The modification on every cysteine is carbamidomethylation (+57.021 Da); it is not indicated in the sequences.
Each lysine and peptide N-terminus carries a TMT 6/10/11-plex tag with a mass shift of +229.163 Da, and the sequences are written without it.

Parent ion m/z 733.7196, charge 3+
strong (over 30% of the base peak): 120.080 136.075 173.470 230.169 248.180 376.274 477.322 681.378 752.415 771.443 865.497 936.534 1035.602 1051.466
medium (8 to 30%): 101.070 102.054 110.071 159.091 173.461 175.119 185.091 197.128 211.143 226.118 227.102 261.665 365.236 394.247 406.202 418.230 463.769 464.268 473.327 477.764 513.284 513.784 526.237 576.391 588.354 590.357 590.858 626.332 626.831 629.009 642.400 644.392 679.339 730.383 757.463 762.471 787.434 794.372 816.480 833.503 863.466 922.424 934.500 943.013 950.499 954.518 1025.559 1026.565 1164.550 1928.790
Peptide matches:
1. MGFNDQEIVALAGAHALGR, 99%
Modified residues: only the fixed ones
Calculated monoisotopic mass: 2198.1469 Da
Precursor mass error: -4.5 ppm
Backbone bonds with an ion: 11 of 18
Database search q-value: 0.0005
Species: Chaetomium thermophilum
Observed mass: 2198.137 Da
Order taken from the database: M1-G2, F3-N4, G13-G18
Explained peaks: Imm-Q (101.07), Imm-E (102.05), Imm-H (110.07), Imm-F (120.08), y1+ (175.12), tag ion (230.17), b2+ (418.23), b4+ (679.34), y7+ (681.38), y8+ (752.42), b5+ (794.37), y9+ (865.50), b6+ (922.42), y10+ (936.53), y11+ (1035.60), b7+ (1051.47), b8+ (1164.55)

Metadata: Sampled organism(s): Thermochaetoides thermophila. Sample conditions: strain: CGMCC 3.17990; material: mycelium; medium: CCM medium; time: 3 days growth; temperature: 30, 50 and 55 °C mixed in one TMT set; fraction: 11. Digestion was done with trypsin. Fragmentation by HCD; spectra measured on Q Exactive Plus.